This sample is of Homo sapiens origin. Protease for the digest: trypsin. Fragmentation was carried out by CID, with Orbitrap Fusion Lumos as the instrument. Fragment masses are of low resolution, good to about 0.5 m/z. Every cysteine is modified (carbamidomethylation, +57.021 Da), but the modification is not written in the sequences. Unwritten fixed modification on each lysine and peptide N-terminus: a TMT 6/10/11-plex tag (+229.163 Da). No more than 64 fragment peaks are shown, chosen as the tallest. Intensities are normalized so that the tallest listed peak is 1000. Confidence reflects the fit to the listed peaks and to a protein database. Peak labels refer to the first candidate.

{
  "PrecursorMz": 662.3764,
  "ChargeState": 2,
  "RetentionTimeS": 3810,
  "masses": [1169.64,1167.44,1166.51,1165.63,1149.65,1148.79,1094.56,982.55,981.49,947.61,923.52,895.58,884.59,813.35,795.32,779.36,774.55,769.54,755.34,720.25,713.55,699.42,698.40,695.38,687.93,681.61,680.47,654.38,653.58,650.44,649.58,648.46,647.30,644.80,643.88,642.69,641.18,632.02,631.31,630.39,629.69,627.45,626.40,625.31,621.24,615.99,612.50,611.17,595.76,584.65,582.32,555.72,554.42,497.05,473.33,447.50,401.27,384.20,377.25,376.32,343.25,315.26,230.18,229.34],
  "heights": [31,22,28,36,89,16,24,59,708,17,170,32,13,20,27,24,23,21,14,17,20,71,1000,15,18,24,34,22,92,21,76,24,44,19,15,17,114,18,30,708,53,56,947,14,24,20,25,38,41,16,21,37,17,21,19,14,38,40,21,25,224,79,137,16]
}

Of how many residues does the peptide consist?
10 residues long.

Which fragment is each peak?
698.40: y6; 626.40: b4; 981.49: y9; 343.25: b1; 923.52: b7; 653.58: parent-18(2+); 1149.65: b9; 315.26: a1; 699.42: y6 13C; 982.55: y9 13C; 627.45: b4 13C; 384.20: y3-17; 401.27: y3; 680.47: y6-18; 895.58: a7; 795.32: y7-18; 713.55: b5; 813.35: y7; 695.38: b5-18

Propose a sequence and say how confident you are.
LPADSPIPER - 99%